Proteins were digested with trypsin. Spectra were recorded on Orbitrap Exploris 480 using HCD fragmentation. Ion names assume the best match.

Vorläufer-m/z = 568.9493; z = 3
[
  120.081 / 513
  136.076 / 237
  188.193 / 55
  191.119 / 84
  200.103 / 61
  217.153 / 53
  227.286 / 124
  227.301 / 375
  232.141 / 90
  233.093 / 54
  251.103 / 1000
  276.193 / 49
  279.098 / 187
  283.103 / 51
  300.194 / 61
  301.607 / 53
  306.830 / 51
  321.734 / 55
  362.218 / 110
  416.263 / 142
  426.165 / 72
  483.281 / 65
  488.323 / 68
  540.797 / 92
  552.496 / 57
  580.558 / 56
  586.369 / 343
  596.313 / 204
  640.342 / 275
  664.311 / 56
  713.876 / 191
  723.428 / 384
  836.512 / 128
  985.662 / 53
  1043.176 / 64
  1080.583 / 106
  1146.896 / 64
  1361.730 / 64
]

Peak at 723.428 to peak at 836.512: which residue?
Gap of 113.084 observed, consistent with residue mass 113.084 for leucine or isoleucine (L/I).

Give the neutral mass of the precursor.
From (m/z − 1.00728) × 3 we get 1703.826 Da.

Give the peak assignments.
232.14 y2 +GR, 416.26 y4 +AI, 586.37 y6 +GL, 723.43 y7 +H, 362.22 y7²⁺, 836.51 y8 +L, 483.28 y9²⁺ +E, 1080.58 y10 +D, 540.80 y10²⁺, 640.34 y12²⁺ +AQ, 713.88 y13²⁺ +F, 279.10 b2 +DY, 426.17 b3 +F, 596.31 y11-NH3²⁺, 251.10 a2, 200.10 internal-AQ, 120.08 F immonium, 136.08 Y immonium

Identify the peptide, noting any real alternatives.
DYFAQDELHGLAIGR
Confidence: 99%